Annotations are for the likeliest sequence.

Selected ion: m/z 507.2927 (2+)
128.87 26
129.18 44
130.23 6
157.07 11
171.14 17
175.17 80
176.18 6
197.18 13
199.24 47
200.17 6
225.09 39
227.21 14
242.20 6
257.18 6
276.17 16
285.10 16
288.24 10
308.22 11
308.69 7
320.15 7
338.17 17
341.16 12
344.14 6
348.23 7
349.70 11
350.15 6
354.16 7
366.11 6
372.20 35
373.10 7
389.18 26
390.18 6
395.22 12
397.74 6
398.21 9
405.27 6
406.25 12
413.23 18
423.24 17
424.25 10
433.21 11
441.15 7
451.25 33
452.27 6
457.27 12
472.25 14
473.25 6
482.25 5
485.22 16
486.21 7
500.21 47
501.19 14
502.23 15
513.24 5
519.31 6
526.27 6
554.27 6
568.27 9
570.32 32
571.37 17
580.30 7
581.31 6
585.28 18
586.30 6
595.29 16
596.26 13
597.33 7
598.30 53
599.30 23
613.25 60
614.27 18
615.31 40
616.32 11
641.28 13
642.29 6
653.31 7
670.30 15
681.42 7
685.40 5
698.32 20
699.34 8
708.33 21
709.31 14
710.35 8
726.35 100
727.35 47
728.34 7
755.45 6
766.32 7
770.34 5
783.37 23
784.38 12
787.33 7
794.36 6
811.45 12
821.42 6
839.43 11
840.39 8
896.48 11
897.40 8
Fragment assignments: 157.07: y2-18, 175.17: y2, 199.24: a2, 227.21: b2, 288.24: y3, 433.21: b4-18, 451.25: b4, 452.27: b4 isotope, 580.30: b5-18, 598.30: b5, 599.30: b5 isotope, 708.33: b6-18, 726.35: b6, 727.35: b6 isotope, 770.34: y7-17, 787.33: y7, 821.42: b7-18, 839.43: b7, 896.48: b8, 897.40: b8 isotope
Ranking: {"LLSHFQLGV": "99%"}
Mods: none; Chemical formula: C48H76N12O12; Calculated monoisotopic mass: 1012.5706 Da; Intensity explained: 32%; Backbone bonds with an ion: 6 of 8; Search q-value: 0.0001; Protein match: DRTGG (Tery_2747, Q110Z4); Protein positions: 349-357; Measured neutral mass: 1012.571 Da

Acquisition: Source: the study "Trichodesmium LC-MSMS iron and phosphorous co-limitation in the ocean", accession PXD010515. This one is from Trichodesmium erythraeum IMS101. Sample details: strain: IMS101. Digestion of the proteins employed trypsin. Measured on Orbitrap Fusion. The fragment scans are low resolution (about ±0.5 m/z).